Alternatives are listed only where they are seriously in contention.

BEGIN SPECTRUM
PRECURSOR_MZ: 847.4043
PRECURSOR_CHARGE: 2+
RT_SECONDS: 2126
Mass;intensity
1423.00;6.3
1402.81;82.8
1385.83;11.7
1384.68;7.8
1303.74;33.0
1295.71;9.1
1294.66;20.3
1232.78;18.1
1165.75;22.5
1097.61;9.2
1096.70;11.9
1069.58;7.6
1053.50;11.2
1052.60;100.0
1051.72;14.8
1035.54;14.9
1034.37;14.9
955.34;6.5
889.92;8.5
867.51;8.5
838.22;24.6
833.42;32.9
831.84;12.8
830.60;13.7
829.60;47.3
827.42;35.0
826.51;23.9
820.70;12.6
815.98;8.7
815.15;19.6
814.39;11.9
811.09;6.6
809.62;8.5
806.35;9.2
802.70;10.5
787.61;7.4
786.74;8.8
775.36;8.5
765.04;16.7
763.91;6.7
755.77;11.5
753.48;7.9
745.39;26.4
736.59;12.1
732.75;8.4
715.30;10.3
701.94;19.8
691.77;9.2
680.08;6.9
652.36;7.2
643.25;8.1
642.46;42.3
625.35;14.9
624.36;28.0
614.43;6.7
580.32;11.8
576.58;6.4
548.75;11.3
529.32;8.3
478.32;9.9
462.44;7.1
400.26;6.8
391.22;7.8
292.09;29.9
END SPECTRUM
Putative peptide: GTIQELGQNQYAVSGE
Confidence in the match: 99%
Elemental formula: C71H112N20O28
Monoisotopic mass: 1692.7955 Da
Precursor error: -0.9 ppm
Share of listed intensity explained: 50%
Bonds covered: 9 of 15
Organism: Homo sapiens
Precursor neutral mass: 1692.794 Da
Cleavage: one end was not made by the enzyme
Stretches of unproven order: G1-Q4, G7-Q8, S14-E16
Peak identities: y3 292.09, y4 391.22, b4 400.26, y5 462.44, b5 529.32, a6 614.43, b6-H2O 624.36, b6 642.46, y7 753.48, b8 827.42, y8 867.51, y10-NH3 1035.54, y10 1052.60, y10 M+1 1053.50, b10 1069.58, y11 1165.75, b11 1232.78, y12 1294.66, y12 M+1 1295.71, b12 1303.74, b13-H2O 1384.68, b13-NH3 1385.83, b13 1402.81

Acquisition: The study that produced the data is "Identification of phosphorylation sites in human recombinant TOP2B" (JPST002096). The sample was taken from Homo sapiens. The sample: strain: HEK293 (protein source); material: recombinant deubiquitinated TOP2B protein, gel band; treatment: none (ERK storage buffer); method: nano C18 LC-MS/MS, LTQ-Orbitrap Velos Pro, CID top-10. Protease for the digest: trypsin. The spectra were recorded with CID fragmentation. MS2 resolution: low (0.5 m/z tolerance).